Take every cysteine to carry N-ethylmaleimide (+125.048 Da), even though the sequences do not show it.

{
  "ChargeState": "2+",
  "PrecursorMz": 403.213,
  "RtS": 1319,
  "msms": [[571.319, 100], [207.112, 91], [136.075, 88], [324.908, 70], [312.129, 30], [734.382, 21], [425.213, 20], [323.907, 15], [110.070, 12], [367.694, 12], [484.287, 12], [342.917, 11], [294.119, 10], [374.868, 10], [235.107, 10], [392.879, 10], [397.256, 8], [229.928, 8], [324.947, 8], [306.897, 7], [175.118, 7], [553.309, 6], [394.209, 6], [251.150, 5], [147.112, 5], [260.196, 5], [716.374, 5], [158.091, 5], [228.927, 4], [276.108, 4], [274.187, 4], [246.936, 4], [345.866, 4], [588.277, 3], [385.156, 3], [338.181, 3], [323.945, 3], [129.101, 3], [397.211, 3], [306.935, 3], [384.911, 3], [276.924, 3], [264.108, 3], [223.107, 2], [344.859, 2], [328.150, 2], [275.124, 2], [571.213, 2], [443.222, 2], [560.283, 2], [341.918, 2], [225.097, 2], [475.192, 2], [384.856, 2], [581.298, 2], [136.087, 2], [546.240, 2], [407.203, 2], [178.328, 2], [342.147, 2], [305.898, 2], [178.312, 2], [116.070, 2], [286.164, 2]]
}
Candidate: AYSSHLK
Confidence: 99%
Modified residues: none
Theoretical neutral mass: 804.4130 Da
Bond coverage: 6 of 6
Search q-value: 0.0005
Observed mass: 804.411 Da
Specificity: one end was not made by the enzyme
Residues the ladder does not order: none
Ion assignments: 110.070 [Imm-H]; 129.101 [y1-H2O]; 136.075 [Imm-Y]; 147.112 [y1]; 207.112 [a2]; 225.097 [int SH]; 235.107 [b2]; 251.150 [int HL]; 260.196 [y2]; 286.164 [y5(2+)]; 294.119 [int SSH-H2O]; 312.129 [int SSH]; 338.181 [int SHL]; 367.694 [y6(2+)]; 394.209 [parent-H2O(2+)]; 397.256 [y3]; 425.213 [int SSHL]; 475.192 [int YSSH]; 484.287 [y4]; 553.309 [y5-H2O]; 571.319 [y5]; 716.374 [y6-H2O]; 734.382 [y6]

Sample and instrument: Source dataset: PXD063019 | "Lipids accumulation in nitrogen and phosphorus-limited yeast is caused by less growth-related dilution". Species in the dataset: Yarrowia lipolytica and Rhodotorula toruloides. Sample conditions: strain: IFO0880; material: cells; method: label-free data-dependent acquisition, Orbitrap Fusion Lumos. The sample was digested using trypsin. The experiment used HCD for fragmentation.